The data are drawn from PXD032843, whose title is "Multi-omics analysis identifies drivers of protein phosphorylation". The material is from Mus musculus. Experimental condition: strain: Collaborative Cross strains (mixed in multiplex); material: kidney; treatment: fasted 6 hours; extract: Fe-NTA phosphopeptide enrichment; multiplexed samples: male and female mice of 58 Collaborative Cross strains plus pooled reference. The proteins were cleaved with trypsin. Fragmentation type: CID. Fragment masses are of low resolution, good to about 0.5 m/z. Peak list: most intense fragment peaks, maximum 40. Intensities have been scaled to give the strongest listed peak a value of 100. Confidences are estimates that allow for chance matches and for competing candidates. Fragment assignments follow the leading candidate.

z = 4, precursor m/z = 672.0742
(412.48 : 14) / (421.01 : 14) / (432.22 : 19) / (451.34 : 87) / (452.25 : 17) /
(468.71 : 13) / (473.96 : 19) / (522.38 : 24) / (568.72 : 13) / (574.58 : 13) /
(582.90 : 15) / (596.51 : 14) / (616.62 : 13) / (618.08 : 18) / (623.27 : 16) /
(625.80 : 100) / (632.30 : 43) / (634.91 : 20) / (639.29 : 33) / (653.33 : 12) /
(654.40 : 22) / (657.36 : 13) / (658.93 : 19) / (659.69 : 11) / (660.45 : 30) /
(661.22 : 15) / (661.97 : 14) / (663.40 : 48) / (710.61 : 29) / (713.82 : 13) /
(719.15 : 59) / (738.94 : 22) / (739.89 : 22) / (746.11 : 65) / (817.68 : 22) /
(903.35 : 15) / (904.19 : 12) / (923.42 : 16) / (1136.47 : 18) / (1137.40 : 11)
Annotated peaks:
mz,ion
451.34,y1+ +K[+304.2071]
522.38,y2+ +A
421.01,y5++ +M[+15.9949]GN
719.15,y11++
1136.47,b7+
923.42,b14++
738.94,b11-H3PO4++
452.25,y1+ isotope
1137.40,b7+ isotope
Ranking:
1. [+304.2071]-YFDSFGDLS[+79.9663]SASAIM[+15.9949]GNAK[+304.2071], about even, 50%
2. [+304.2071]-YFDSFGDLSSAS[+79.9663]AIM[+15.9949]GNAK[+304.2071], less likely, 20%
3. [+304.2071]-YFDSFGDLSS[+79.9663]ASAIM[+15.9949]GNAK[+304.2071], less likely, 15%
The fragments leave the site open.
Neutral mass: 2684.268 Da